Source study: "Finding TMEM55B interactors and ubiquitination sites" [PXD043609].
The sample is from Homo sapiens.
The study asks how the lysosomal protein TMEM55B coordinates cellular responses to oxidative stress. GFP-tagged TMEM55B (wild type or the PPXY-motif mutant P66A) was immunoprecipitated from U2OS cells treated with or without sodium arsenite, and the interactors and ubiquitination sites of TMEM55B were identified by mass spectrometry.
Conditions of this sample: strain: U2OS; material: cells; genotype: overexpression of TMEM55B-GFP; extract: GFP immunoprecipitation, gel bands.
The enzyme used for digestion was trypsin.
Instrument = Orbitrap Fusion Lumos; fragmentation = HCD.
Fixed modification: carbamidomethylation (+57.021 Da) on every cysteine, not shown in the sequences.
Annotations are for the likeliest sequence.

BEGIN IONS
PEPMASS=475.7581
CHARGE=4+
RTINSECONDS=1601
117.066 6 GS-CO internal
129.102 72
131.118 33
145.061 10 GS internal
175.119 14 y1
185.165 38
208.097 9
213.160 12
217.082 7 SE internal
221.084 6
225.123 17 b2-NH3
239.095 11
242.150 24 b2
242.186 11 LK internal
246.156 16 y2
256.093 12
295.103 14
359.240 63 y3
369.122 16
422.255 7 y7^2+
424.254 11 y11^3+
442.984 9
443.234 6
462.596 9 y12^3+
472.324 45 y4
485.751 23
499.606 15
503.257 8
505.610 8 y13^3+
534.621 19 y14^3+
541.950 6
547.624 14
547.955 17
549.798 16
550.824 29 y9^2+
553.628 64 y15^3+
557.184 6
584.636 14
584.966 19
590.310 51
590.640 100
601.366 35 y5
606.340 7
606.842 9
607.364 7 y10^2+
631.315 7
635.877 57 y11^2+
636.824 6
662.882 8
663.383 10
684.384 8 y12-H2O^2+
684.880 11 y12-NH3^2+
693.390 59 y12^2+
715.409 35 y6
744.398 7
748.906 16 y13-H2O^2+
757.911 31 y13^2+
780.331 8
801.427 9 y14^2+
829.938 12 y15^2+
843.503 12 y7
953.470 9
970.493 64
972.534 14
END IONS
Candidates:
* LQGSEDGLKEKNEIIAR, probability 99%
Formula: C80H138N24O29; Calculated mass: 1899.0062 Da; Cleavages seen: 14 of 16; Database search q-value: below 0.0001; Residues the ladder does not order: L1-Q2, K9-E10